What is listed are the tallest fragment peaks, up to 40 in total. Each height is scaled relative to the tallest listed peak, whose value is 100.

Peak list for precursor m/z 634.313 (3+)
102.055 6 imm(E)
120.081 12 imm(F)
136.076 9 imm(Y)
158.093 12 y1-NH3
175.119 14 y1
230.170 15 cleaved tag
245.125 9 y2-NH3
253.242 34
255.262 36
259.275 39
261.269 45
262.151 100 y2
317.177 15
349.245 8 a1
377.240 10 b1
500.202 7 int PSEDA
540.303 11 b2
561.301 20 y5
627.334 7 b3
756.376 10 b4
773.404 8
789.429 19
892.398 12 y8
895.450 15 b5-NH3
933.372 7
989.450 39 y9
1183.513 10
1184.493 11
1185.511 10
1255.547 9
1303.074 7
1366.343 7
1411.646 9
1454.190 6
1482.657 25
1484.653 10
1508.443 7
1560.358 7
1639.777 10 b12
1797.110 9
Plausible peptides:
1. (tmt)-FYSERPSEDAIDSR (prob. 99%)
Mods: a TMT 6/10/11-plex tag on the N-terminus
Formula: C79[13C]4H126N21[15N]O29
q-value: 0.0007
Neutral mass: 1899.917 Da
Residues whose order the peaks leave open: S7-D9, A10-D12

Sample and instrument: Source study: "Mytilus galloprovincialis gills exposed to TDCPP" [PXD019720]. In terms of species, the sample is from Mytilus galloprovincialis. The digesting enzyme was trypsin. The mass spectrometer was LTQ Orbitrap Elite.